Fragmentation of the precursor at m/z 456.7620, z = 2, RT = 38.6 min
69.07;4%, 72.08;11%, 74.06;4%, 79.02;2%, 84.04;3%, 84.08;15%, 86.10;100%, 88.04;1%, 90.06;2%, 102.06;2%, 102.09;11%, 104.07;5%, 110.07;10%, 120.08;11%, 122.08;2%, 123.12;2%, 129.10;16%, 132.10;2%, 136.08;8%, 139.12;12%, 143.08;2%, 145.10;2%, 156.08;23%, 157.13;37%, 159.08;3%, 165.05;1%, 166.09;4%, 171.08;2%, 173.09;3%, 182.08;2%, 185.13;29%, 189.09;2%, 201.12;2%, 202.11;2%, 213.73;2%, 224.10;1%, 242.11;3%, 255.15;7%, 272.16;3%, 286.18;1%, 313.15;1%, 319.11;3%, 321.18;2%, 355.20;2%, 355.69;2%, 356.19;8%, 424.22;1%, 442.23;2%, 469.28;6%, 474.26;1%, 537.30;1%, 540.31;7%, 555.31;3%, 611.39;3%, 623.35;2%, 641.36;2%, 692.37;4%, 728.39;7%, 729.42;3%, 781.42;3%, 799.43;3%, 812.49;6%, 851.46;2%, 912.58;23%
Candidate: IASTAITVH
Confidence in the match: secure
Chemical formula: C40H69N11O13 | Matched intensity: 62% | Backbone bonds with an ion: 8 of 8 | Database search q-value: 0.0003 | Protein: CD166 antigen (ALCAM, Q13740) | Position in protein: 322-330 | Taxon: Homo sapiens | Precursor neutral mass: 911.509 Da | Order taken from the database: none
What each peak is: imm. V = 72.08, imm. T = 74.06, imm. L/I = 86.10, imm. H = 110.07, int(TA-CO) = 145.10, y1 = 156.08, a2 = 157.13, int(AS) = 159.08, int(ST-H2O) = 171.08, int(TA) = 173.09, b2 = 185.13, int(ST) = 189.09, int(TV) = 201.12, y2 = 255.15, b3 = 272.16, int(TAI) = 286.18, b4-H2O = 355.20, y7-H2O++ = 355.69, y3 = 356.19, y4 = 469.28, y5 = 540.31, y6-H2O = 623.35, y6 = 641.36, y7 = 728.39, y8-H2O = 781.42, y8 = 799.43

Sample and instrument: Species listed for the study: Homo sapiens and Human immunodeficiency virus 1. Sample conditions: strain: CD4.221-C*12:02; material: B lymphoblastoid cells; treatment: HIV-1 NL4-3 PolV472A infection; genotype: virus Pol V472A mutant; time: 3 days post infection; extract: HLA class I peptides (W6/32 immunoprecipitation); fraction: even fraction pool. No enzymatic digestion preceded the measurement of these peptides. Instrument = Q Exactive HF.